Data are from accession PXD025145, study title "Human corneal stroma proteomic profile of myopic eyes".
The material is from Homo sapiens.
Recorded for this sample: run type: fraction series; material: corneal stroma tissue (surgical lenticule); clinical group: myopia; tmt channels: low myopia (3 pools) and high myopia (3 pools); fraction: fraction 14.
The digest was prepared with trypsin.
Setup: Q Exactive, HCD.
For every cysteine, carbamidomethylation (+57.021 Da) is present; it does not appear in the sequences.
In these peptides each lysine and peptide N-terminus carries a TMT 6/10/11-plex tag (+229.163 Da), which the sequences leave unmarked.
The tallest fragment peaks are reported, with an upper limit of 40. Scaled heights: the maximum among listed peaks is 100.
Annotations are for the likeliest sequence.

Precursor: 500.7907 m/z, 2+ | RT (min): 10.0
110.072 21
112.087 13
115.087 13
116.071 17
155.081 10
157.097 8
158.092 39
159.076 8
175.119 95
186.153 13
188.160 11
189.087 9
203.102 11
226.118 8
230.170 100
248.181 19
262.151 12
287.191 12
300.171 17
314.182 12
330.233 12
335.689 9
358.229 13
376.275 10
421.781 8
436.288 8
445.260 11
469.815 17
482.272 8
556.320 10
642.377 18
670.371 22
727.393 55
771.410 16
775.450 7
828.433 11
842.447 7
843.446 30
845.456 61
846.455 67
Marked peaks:
  175.119 y1 +R
  556.320 y6
  287.191 b1 +G
  358.229 b2 +A
  445.260 b3 +S
  670.371 b6 +GPA
  727.393 b7 +G
  158.092 y1-NH3
  314.182 y3-NH3
  482.272 y5-NH3
  330.233 a2
  642.377 a6
  226.118 int GPA
  112.087 Imm-R-NH3
  230.170 cleaved tag
Peptide: GASGPAGVR
Match probability: 0.99
Also possible: none in contention
Calculated monoisotopic mass: 999.5664 Da; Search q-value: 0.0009; Order not fixed by the main ion series: G4-A6